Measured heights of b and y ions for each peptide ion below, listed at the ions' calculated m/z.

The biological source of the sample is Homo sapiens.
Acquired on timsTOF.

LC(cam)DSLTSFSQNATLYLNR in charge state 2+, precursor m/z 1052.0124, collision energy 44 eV
289.162 70 y2
389.149 62 b3
402.246 95 y3
476.181 53 b4
565.309 42 y4
589.265 22 b5
678.393 67 y5
690.313 35 b6
777.345 20 b7
779.441 86 y6
850.478 100 y7
924.413 20 b8
964.521 43 y8
1092.580 24 y9
1139.504 24 b10
1179.612 42 y10
1326.680 27 y11
1413.712 27 y12
1425.631 25 b13
1514.760 38 y13
1538.716 21 b14

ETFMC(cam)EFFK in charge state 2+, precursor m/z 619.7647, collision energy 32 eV
294.181 44 y2
378.166 88 b3
441.250 46 y3
570.292 26 y4
730.323 100 y5
798.280 55 b6
861.363 45 y6
1008.432 78 y7
1109.479 45 y8

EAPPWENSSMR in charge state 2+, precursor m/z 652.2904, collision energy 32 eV
594.266 27 y5
710.314 51 b6
723.309 65 y6
909.388 62 y7
1006.441 100 y8
1103.494 27 y9